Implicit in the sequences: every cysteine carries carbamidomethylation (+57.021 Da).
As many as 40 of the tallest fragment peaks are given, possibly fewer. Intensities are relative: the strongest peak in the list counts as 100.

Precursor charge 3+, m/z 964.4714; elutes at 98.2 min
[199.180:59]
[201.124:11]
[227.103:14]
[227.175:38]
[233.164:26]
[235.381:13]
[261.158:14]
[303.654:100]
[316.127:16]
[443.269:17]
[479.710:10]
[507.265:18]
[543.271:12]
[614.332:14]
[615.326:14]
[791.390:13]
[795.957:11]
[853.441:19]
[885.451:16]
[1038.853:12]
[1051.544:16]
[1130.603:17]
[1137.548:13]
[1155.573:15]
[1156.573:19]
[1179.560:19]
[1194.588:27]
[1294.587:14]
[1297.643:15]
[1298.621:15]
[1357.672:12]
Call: LLEDFGDGGAFPEIHVAQYPLDM(+15.99)GRK
Match probability: 0.60
Alternatives: something else - 0.40
Precursor neutral mass: 2890.392 Da
Labelled peaks:
  199.180 a2
  227.175 b2
  1194.588 y10
  507.265 y4
  443.269 y4-CH4SO
  885.451 y15(2+)
  1137.548 y21(2+)

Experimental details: The study covers Caenorhabditis elegans and Homo sapiens. Digestion of the proteins employed trypsin. Data were collected with HCD fragmentation on Q Exactive HF.